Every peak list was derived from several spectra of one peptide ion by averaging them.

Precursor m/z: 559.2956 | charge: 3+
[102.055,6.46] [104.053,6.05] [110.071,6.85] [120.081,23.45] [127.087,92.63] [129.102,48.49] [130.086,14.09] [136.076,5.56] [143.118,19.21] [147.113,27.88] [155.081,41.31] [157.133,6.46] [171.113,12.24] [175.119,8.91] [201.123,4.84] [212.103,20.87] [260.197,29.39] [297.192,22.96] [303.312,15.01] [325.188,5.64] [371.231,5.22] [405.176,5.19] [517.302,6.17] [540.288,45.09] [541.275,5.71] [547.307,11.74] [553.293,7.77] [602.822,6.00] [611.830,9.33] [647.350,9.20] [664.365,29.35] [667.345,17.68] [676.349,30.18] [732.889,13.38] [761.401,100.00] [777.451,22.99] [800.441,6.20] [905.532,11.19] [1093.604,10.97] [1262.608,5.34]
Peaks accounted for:
102.055  E immonium
104.053  M immonium
120.081  F immonium
127.087  a2
129.102  y1-18
130.086  y1-17
143.118  int(GL-28)
147.113  y1
155.081  b2
171.113  int(GL)
212.103  b3
260.197  y2
297.192  a4
325.188  b4
371.231  y3-18
405.176  int(FQE)
517.302  y4
540.288  y14^3
547.307  y9^2
553.293  parent-18^3
602.822  y10-18^2
611.830  y10^2
664.365  y5
667.345  y11-18^2
676.349  y11^2
732.889  y12^2
761.401  y13^2
777.451  y6
1093.604  y9
Leading candidate: GPGLEEGMKIFQELK - secure
Mods: none | Calculated monoisotopic mass: 1674.8651 Da | Intensity explained: 89% | Backbone bonds with an ion: 11 of 14 | Protein: 2-dehydro-3-deoxyphosphooctonate aldolase (kdsA, P0A715) | Protein positions: 71-85 | Species: Escherichia coli

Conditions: organism=Escherichia coli. How were the ions fragmented? By HCD.